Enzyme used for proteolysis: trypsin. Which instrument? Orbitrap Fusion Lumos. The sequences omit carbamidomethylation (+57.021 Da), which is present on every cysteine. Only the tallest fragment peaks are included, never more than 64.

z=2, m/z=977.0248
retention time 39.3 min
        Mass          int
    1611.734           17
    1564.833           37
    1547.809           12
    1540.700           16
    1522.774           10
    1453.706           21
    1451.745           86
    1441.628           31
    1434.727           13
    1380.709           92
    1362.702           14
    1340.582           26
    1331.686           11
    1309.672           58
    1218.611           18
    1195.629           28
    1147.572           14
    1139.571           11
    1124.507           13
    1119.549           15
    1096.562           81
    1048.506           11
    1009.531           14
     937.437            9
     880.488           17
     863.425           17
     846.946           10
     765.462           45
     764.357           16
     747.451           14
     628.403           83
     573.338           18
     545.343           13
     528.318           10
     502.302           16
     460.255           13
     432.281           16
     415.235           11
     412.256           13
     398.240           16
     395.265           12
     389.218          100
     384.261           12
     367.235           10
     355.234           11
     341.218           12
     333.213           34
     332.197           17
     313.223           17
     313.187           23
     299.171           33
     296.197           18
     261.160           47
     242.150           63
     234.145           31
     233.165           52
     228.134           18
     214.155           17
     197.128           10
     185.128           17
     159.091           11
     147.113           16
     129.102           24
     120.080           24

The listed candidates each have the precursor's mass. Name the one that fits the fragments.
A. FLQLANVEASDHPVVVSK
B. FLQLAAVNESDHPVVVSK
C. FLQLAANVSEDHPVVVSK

C, peptide FLQLAANVSEDHPVVVSK. Matching b and y ions: 15 for A, 17 for B and 19 for C.

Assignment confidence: very strong, 99%
What each peak is:
| m/z | ion |
|---|---|
| 120.080 | immonium F |
| 129.102 | y1-H2O |
| 147.113 | y1 |
| 185.128 | internal LA |
| 197.128 | internal PV |
| 214.155 | internal LQ-CO |
| 233.165 | a2 |
| 234.145 | y2 |
| 242.150 | internal LQ |
| 261.160 | b2 |
| 296.197 | internal PVV |
| 313.187 | internal QLA |
| 333.213 | y3 |
| 355.234 | internal LQL |
| 389.218 | b3 |
| 395.265 | internal PVVV |
| 432.281 | y4 |
| 502.302 | b4 |
| 545.343 | a5 |
| 573.338 | b5 |
| 628.403 | y6 |
| 747.451 | y7-H2O |
| 765.462 | y7 |
| 846.946 | y16++ |
| 880.488 | y8 |
| 1009.531 | y9 |
| 1096.562 | y10 |
| 1195.629 | y11 |
| 1309.672 | y12 |
| 1362.702 | y13-H2O |
| 1380.709 | y13 |
| 1434.727 | y14-NH3 |
| 1451.745 | y14 |
| 1547.809 | y15-NH3 |
| 1564.833 | y15 |